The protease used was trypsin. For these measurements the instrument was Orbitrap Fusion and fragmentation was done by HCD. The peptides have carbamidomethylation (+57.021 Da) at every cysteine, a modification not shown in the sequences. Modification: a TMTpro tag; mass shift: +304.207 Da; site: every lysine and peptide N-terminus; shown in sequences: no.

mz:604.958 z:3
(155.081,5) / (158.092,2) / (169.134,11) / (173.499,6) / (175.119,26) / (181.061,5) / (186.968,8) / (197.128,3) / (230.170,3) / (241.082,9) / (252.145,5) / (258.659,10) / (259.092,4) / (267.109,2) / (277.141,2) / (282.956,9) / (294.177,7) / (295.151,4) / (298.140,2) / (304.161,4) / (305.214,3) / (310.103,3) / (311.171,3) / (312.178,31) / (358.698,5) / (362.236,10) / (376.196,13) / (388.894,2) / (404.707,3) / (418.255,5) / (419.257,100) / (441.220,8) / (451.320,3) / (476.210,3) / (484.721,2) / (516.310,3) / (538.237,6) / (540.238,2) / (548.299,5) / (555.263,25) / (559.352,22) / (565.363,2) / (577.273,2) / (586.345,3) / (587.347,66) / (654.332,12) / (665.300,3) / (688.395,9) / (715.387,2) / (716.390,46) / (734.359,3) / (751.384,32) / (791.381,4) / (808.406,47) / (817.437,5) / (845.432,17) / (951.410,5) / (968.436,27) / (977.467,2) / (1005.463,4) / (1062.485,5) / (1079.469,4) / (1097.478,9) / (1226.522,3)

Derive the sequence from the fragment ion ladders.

The precursor ion (m/z 604.958, charge 3+) has a neutral mass of 1811.852 Da.

y series, read from the C-terminus, starting from water plus a proton (19.018):
y1 175.119: +156.101 = R
y2 312.178: +137.059 = H
y3 441.220: +129.042 = E
y4 555.263: +114.043 = N
y5 654.332: +99.069 = V
y6 751.384: +97.052 = P
y7 808.406: +57.022 = G
y8 968.436: +160.030 = C(+57.02)
y9 1097.478: +129.042 = E
y10 1226.522: +129.044 = E
Last y ion to MH+: 586.34 = a gap that this step does not resolve

With a proton (1.007) as the starting point, the b ladder from the N-terminus reads:
b1 362.236: +361.229 = G with the terminal +304.21
b2 419.257: +57.021 = G
b3 516.310: +97.053 = P
b4 587.347: +71.037 = A
b5 716.390: +129.043 = E
b6 845.432: +129.042 = E
b7 1005.463: +160.031 = C(+57.02)
b8 1062.485: +57.022 = G

The peptide GGPAEECGPVNEHR is the match, with a theoretical mass of 1811.855 Da.

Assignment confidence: 0.99
Fragment ions:
  419.257 b2
  587.347 b4
  808.406 y7
  716.390 b5
  751.384 y6
  312.178 y2
  968.436 y8
  175.119 y1
  555.263 y4
  559.352 a4
  845.432 b6
  376.196 y6^2+
  654.332 y5
  169.134 PV-CO internal
  362.236 b1
  1097.478 y9
  688.395 a5
  241.082 EE-H2O internal
  441.220 y3
  538.237 y4-NH3
  817.437 a6
  951.410 y8-NH3
  1062.485 b8
  155.081 GP internal
  1079.469 y9-H2O
  295.151 y2-NH3
  259.092 EE internal
  1005.463 b7
  791.381 y7-NH3
  404.707 y7^2+
  516.310 b3
  305.214 intact tag
  1226.522 y10
  734.359 y6-NH3
  197.128 PV internal
  476.210 y8-NH3^2+
  311.171 PVN internal
  977.467 a7
  158.092 y1-NH3
  577.273 PVNEH internal
  540.238 y9-H2O^2+
  298.140 PAE internal
  267.109 EH internal
  484.721 y8^2+